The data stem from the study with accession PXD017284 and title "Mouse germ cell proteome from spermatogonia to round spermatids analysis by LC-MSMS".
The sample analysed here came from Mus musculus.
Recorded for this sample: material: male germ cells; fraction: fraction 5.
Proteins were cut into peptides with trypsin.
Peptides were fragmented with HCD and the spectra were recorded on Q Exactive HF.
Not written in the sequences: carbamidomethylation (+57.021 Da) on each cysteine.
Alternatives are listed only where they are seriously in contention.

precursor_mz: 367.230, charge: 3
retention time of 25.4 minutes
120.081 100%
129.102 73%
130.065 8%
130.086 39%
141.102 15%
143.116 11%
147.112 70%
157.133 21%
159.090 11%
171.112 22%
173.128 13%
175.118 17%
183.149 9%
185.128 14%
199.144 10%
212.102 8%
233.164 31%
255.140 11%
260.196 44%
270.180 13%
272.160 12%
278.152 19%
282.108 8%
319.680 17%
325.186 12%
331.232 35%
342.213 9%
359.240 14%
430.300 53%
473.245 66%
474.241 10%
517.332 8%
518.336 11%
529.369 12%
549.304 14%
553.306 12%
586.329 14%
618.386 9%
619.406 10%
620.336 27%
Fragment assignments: 147.112: y1, 260.196: y2, 331.232: y3, 430.300: y4, 529.369: y5, 342.213: b3, 129.102: y1-H2O, 130.086: y1-NH3, 325.186: b3-NH3, 553.306: b5-H2O, 270.180: internal VVA
Match: KVNQTVVALK
How sure: 0.99
Mods: none
Chemical formula: C49H90N14O14
Explained intensity: 41%
Cleavages seen: 6 of 9
Taxon: Mus musculus
Neutral mass: 1098.668 Da